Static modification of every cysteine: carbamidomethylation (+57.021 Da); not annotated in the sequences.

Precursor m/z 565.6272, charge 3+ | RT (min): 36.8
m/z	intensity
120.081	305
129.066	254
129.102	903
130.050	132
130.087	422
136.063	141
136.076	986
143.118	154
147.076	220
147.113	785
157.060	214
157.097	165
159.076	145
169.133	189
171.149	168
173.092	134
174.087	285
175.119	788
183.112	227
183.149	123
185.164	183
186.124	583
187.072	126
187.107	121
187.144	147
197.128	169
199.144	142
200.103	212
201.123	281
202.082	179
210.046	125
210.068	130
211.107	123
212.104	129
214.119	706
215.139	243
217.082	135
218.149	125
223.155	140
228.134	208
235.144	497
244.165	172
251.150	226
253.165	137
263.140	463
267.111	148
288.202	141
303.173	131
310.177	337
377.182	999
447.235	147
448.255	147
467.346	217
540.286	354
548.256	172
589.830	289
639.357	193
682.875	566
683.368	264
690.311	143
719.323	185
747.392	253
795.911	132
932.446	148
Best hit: NSESVVHRLPEHYK (99%)
Explained intensity: 40%
Backbone bonds with an ion: 9 of 13
Species: Caenorhabditis elegans
Measured neutral mass: 1693.860 Da
Matched peaks:
ion	m/z
y1-H2O	129.102
y1-NH3	130.087
imm. Y	136.076
y2-NH3(2+)	147.076
y1	147.113
a2	174.087
b2	202.082
y2	310.177
b7(2+)	377.182
y3	447.235
y8(2+)	540.286
y9(2+)	589.830
y10(2+)	639.357
y11(2+)	682.875
y12(2+)	747.392

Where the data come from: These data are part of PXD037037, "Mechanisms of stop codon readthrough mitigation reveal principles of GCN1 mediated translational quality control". Species in the dataset: Caenorhabditis elegans and Homo sapiens. Protease used: trypsin. Instrument and fragmentation method: Q Exactive HF, HCD.